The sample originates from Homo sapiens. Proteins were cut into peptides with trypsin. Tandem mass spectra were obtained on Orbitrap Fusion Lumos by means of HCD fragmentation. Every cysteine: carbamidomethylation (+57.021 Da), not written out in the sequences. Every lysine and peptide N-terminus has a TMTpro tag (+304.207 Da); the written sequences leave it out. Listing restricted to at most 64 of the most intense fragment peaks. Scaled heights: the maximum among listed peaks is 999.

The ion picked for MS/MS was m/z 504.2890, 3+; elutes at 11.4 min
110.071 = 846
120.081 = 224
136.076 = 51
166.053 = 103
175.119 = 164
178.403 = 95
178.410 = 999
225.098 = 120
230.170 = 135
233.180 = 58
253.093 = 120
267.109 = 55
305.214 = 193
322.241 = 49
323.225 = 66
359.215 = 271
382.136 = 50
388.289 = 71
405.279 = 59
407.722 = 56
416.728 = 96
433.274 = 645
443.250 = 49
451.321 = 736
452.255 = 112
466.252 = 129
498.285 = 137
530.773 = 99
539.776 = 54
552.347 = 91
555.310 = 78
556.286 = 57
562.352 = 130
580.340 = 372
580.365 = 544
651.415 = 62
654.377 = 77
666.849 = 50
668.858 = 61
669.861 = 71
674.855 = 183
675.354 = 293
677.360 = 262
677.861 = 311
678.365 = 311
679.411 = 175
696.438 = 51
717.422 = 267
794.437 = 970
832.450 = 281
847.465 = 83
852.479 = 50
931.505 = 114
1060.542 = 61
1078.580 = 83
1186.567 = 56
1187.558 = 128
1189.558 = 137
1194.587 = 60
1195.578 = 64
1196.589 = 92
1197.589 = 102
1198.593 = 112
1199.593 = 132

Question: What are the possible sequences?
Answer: QFVDHEK
Confidence: 99%
Alternatives: -

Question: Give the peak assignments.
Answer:
  110.071 H immonium
  120.081 F immonium
  225.098 internal DH-CO
  253.093 internal DH
  267.109 internal HE
  305.214 tag ion
  359.215 y3²⁺
  382.136 internal DHE
  405.279 a1
  407.722 y4-H2O²⁺
  416.728 y4²⁺
  433.274 b1
  451.321 y1
  466.252 b5²⁺
  498.285 prec-H2O³⁺
  530.773 b6²⁺
  552.347 a2
  562.352 y2-H2O
  580.340 b2
  580.365 y2
  651.415 a3
  679.411 b3
  717.422 y3
  794.437 b4
  832.450 y4
  931.505 b5
  1060.542 b6
  1078.580 y6

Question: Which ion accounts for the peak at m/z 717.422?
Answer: Peak at m/z 717.422, assigned y3: the last 3 residues (HEK), charge 1+.

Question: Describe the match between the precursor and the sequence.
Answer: The m/z calculates to 504.2885, so the error is +1.0 ppm.

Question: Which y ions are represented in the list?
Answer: y1, y2, y3, y4 and y6.